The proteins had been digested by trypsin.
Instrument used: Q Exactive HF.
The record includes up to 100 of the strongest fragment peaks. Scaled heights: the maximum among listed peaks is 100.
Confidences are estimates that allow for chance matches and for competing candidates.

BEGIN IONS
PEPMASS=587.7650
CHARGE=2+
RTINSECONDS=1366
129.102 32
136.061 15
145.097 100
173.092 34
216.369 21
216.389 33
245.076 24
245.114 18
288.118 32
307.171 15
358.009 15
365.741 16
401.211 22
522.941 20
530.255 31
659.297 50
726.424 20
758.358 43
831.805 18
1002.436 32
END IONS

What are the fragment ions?
y2	245.114
y3	401.211
y4	530.255
y5	659.297
y6	758.358
y8	1002.436
b2	173.092
b3	288.118
a2	145.097
DE internal	245.076

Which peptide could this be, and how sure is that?
TADEVEERPE
Probability correct: 0.99

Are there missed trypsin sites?
The peptide contains none.

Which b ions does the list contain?
b2 and b3.